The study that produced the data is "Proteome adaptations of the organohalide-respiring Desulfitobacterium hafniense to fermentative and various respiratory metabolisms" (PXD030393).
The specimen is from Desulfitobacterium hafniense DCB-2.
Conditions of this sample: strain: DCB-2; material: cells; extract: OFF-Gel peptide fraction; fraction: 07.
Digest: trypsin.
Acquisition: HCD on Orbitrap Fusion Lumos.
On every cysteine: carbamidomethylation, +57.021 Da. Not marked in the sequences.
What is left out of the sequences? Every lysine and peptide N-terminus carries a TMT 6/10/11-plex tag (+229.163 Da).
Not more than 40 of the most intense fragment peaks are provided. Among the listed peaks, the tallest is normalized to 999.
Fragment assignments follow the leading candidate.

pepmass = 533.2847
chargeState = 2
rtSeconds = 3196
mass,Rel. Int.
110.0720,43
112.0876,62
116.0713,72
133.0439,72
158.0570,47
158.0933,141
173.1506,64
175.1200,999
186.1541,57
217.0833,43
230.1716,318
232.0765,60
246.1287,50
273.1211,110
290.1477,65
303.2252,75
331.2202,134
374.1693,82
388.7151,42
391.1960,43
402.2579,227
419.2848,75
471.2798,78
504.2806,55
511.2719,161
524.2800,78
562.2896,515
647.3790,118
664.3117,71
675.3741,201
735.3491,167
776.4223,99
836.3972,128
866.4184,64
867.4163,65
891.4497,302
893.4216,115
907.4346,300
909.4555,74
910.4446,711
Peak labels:
- y1, 175.1200
- y2, 290.1477
- y3, 391.1960
- y4, 504.2806
- y5, 664.3117
- y6, 735.3491
- b1, 331.2202
- b2, 402.2579
- b3, 562.2896
- b4, 675.3741
- b5, 776.4223
- b6, 891.4497
- y1-NH3, 158.0933
- y2-NH3, 273.1211
- y3-NH3, 374.1693
- a1, 303.2252
- a4, 647.3790
- precursor-H2O++, 524.2800
- internal-TD, 217.0833
- internal-AC, 232.0765
- immonium R-NH3, 112.0876
- immonium C(cam), 133.0439
- tag ion, 230.1716
Best match: TACLTDR (0.99)
Modified residues: only the fixed ones
Elemental formula: C40[13C]4H77N12[15N]O15S
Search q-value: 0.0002
Observed mass: 1064.555 Da
Residues the ladder does not order: none